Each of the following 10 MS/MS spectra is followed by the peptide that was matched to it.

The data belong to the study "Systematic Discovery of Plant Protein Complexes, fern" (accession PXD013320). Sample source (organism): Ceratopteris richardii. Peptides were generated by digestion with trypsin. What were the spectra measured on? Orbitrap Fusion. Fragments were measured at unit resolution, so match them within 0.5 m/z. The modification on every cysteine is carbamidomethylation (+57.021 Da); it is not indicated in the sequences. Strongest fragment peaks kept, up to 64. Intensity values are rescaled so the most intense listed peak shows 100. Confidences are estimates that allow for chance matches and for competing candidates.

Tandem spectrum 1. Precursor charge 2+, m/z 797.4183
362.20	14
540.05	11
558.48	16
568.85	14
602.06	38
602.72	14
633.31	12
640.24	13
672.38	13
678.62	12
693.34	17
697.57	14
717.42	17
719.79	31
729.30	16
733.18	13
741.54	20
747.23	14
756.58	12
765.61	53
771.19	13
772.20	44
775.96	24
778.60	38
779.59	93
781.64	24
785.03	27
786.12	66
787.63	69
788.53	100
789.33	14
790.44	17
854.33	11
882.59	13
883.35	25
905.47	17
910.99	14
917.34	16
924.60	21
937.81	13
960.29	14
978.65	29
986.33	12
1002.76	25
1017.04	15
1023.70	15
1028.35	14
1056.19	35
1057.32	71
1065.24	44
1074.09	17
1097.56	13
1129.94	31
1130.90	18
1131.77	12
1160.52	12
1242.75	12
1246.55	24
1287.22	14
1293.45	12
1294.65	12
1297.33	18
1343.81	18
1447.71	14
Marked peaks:
- 729.30: y7+
- 786.12: y8+
- 788.53: precursor-H2O++
- 790.44: b7-H2O+
- 917.34: y9+
- 1129.94: y11+
- 1130.90: y11+ 13C
- 1242.75: y12+
- 1343.81: y13+
- 1447.71: b14+
Plausible peptides: {"LHTIVIMGPSDEGPK": "secure, 99%"}
Elemental formula: C70H116N18O22S; Error: -0.7 ppm; Protein: PITH domain-containing protein (KP509_33G013600, A0A8T2QP74); Protein positions: 69-83; Stretches of unproven order: L1-H2, V5-I6, P9-P14

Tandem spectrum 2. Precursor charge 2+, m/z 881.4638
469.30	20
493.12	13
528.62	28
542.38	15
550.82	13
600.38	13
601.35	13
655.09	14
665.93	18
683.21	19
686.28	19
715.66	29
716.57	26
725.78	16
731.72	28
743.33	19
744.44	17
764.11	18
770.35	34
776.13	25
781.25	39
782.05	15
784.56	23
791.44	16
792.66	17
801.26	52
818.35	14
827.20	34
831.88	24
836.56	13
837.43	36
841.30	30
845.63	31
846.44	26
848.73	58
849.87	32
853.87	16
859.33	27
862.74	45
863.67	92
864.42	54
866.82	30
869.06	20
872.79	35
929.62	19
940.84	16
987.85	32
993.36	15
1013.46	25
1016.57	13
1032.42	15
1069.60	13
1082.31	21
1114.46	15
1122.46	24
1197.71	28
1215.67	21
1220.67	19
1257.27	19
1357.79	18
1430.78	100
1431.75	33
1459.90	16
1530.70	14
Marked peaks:
- 542.38: b5+
- 872.79: precursor-H2O++
- 1069.60: b10+
- 1220.67: y11+
- 1430.78: y13+
- 1431.75: y13+ 13C
- 1459.90: b13+
- 1530.70: b14+
Plausible peptides: {"M[+15.9949]IAPIVDELAVQYAGR": "probable, 90%"}
Elemental formula: C78H128N20O24S; Error: -0.0 ppm; Protein: Thioredoxin domain-containing protein (KP509_16G010700, A0A8T2SWM4); Protein positions: 113-128; Stretches of unproven order: M1-A3, P4-I5, V6-A10, V11-Y13, G15-R16

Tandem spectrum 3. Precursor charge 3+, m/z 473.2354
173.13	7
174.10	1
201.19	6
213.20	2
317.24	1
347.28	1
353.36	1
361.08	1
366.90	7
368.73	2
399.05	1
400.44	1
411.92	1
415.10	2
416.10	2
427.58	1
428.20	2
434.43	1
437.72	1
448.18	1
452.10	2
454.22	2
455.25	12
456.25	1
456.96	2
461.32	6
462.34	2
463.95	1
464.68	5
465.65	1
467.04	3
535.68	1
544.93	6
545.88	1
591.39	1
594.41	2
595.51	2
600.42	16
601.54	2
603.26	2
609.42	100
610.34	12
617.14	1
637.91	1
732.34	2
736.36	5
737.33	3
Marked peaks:
- 173.13: a2+
- 544.93: y11++
- 600.42: y12-H2O++
- 609.42: y12++
Plausible peptides: {"SLETRPTGADGDAK": "probable, 90%"}
Elemental formula: C57H96N18O24; Error: -0.1 ppm; Protein: Methyltransferase type 11 domain-containing protein (KP509_15G068100, A0A8T2T4F8); Protein positions: 34-47; Stretches of unproven order: S1-L2, T4-K14

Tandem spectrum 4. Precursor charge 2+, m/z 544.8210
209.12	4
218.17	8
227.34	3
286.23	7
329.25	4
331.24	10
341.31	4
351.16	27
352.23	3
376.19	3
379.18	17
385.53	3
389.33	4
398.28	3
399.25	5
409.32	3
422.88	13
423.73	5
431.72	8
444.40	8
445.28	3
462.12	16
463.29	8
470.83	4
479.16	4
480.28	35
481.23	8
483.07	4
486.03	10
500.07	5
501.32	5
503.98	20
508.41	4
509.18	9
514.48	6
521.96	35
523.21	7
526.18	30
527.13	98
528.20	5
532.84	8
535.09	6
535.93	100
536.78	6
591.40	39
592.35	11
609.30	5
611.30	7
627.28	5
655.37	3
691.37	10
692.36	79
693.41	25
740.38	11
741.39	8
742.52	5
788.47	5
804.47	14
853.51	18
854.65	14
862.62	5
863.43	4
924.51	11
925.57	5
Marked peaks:
- 209.12: b2-H2O+
- 218.17: y2+
- 331.24: y3+
- 379.18: b4-H2O+
- 422.88: y8-H2O++
- 431.72: y8++
- 444.40: y4+
- 445.28: y4+ 13C
- 480.28: y9++ or b5-H2O+
- 535.93: precursor-H2O++
- 591.40: y5+
- 592.35: y5+ 13C
- 627.28: b6-H2O+
- 692.36: y6+
- 693.41: y6+ 13C
- 740.38: b7-H2O+
- 788.47: y7-NH3+
- 853.51: b8-H2O+
- 862.62: y8+
- 924.51: b9-H2O+
- 925.57: b9-H2O+ 13C
Plausible peptides: {"EPGLTFLLAK": "secure, 99%"}
Elemental formula: C52H85N11O14; Error: -0.3 ppm; Stretches of unproven order: E1-P2, G3-L4, A9-K10

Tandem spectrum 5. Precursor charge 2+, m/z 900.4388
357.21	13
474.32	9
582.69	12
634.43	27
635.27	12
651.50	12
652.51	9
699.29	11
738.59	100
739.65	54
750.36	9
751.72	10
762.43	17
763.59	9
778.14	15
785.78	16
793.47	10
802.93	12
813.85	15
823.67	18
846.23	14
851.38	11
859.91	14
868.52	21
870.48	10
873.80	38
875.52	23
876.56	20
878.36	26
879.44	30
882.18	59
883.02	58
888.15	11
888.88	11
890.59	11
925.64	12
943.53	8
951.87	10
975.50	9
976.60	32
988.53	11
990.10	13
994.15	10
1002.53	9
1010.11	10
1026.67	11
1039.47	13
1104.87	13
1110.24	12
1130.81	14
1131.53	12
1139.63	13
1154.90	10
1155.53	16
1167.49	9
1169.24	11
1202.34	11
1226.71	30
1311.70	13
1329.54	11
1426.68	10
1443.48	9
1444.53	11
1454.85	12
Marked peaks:
- 357.21: y3+
- 634.43: y5+
- 635.27: y5+ 13C
- 762.43: y6+
- 763.59: y6+ 13C
- 875.52: y7+
- 976.60: y8+
- 1139.63: y9+
- 1226.71: y10+
- 1311.70: b11-H2O+
- 1329.54: b11+
- 1426.68: b12-NH3+
- 1454.85: y12+
Plausible peptides: {"ESEVESYTLQYNPLK": "probable, 90%"}
Elemental formula: C80H122N18O29; Error: +0.3 ppm; Protein: Uncharacterized protein (KP509_16G049100, A0A8T2SYN6); Protein positions: 97-111; Stretches of unproven order: E1-E3, V4-E5, P13-K15

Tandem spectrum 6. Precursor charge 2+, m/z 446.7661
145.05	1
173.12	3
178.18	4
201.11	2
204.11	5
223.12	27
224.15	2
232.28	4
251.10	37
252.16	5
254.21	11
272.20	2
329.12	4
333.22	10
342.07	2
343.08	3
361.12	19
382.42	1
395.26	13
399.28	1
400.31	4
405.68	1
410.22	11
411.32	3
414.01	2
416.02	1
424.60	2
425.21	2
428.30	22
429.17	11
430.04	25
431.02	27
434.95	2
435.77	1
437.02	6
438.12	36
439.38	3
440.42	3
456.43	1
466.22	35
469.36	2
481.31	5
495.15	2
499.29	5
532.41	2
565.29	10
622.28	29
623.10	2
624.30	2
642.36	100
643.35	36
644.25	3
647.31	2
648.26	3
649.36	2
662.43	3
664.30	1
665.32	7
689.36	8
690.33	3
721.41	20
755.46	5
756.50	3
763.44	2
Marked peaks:
- 204.11: y2+
- 223.12: a2+
- 251.10: b2+
- 333.22: y3+
- 428.30: y4-H2O+
- 438.12: precursor-H2O++
- 642.36: y6+
- 643.35: y6+ 13C
- 689.36: b6+
- 690.33: b6+ 13C
- 755.46: y7+
- 756.50: y7+ 13C
Plausible peptides: {"HIPVIEGK": "probable, 95%"}
Elemental formula: C41H69N11O11; Error: -0.2 ppm; Protein: CBS domain-containing protein (KP509_04G044300, A0A8T2UWG9); Protein positions: 162-169; Stretches of unproven order: P3-I5, G7-K8

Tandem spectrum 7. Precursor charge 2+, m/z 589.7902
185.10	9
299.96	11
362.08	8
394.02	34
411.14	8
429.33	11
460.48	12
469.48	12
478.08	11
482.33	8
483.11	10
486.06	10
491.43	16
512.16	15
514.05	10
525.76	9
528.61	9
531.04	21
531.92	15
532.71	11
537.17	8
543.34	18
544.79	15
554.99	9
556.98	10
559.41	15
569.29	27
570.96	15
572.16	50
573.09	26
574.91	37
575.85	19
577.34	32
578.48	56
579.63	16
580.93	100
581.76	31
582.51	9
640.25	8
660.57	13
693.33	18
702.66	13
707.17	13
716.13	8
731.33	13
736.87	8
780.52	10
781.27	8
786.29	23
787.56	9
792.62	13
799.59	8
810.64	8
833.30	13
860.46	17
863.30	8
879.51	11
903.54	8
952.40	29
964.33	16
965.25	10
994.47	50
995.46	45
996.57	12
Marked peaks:
- 185.10: b2+
- 486.06: b5+
- 580.93: precursor-H2O++
- 693.33: y6+
- 879.51: y8+
- 994.47: y9+
Plausible peptides: {"ALDDANTSLMK": "probable, 95%"}
Elemental formula: C48H83N13O19S; Error: +0.8 ppm; Protein: GST N-terminal domain-containing protein (KP509_26G044400, A0A8T2RMT4); Protein positions: 237-247; Stretches of unproven order: A1-L2, D4-A5, N6-K11

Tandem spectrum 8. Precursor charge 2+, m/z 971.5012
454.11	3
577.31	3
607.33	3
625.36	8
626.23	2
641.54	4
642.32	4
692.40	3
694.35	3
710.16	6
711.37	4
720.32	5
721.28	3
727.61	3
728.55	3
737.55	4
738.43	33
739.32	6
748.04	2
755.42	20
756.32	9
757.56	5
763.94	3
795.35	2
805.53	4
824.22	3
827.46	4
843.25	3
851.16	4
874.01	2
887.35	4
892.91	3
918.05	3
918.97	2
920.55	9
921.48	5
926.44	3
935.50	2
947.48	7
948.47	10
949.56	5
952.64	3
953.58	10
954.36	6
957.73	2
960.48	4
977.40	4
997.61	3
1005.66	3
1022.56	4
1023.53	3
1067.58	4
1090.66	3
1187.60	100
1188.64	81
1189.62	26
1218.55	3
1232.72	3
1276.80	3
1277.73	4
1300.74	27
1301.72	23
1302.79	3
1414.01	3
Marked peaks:
- 625.36: b6-NH3+
- 626.23: b6-NH3+ 13C
- 642.32: b6+
- 692.40: y5-H2O+
- 738.43: b7-NH3+
- 739.32: b7-NH3+ 13C
- 755.42: b7+
- 756.32: b7+ 13C
- 920.55: y7+
- 921.48: y7+ 13C
- 947.48: b9-H2O+
- 948.47: b9-NH3+
- 949.56: b9-NH3+ 13C
- 960.48: y8-NH3+
- 977.40: y8+
- 1022.56: b10+
- 1023.53: b10+ 13C
- 1090.66: y9+
- 1187.60: y10+
- 1188.64: y10+ 13C
- 1232.72: b12+
- 1300.74: y11+
- 1301.72: y11+ 13C
Plausible peptides: {"NGIDEILPLGPLNEYER": "probable, 90%"}
Elemental formula: C86H136N22O29; Error: +1.8 ppm; Protein: Malate dehydrogenase (KP509_28G009700, A0A8T2RC08); Protein positions: 318-334; Stretches of unproven order: N1-I6, P11-L12, N13-R17

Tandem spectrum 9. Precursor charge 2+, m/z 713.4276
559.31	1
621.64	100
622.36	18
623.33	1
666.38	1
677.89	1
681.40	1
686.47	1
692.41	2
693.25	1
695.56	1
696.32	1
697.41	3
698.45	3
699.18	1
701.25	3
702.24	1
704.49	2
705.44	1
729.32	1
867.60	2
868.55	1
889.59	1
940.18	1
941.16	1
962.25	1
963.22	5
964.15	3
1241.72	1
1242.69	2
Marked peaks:
- 621.64: y13++
- 697.41: y7+
- 701.25: a8+
- 704.49: precursor-H2O++
Plausible peptides: {"AIPGGYGLPVLGAIK": "probable, 90%"}
Elemental formula: C68H112N16O17; Error: +1.1 ppm; Protein: Uncharacterized protein (KP509_21G072300, A0A8T2SBT5); Protein positions: 77-91; Stretches of unproven order: A1-I2, P3-L8, P9-K15

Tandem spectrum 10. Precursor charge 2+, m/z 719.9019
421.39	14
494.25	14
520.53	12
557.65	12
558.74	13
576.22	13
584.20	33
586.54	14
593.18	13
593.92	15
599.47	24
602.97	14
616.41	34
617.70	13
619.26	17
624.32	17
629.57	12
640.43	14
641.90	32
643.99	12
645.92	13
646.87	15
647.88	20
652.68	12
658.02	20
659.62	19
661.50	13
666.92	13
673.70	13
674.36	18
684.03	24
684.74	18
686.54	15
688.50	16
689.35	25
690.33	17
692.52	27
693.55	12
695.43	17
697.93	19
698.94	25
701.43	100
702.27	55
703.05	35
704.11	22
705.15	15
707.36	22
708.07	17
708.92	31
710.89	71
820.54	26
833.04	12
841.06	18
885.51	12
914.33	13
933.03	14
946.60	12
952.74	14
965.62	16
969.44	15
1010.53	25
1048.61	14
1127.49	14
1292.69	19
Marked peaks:
- 494.25: y4+
- 619.26: b6+
- 692.52: y6+
- 693.55: y6+ 13C
- 710.89: precursor-H2O++
- 820.54: y7+
- 1292.69: b12+
Plausible peptides: {"GFLDSVQVVSLFK": "probable, 90%"}
Elemental formula: C68H107N15O19; Error: +1.7 ppm; Protein: Ion transport domain-containing protein (KP509_31G023000, A0A8T2QY69); Protein positions: 337-349; Stretches of unproven order: G1-V6, S10-F12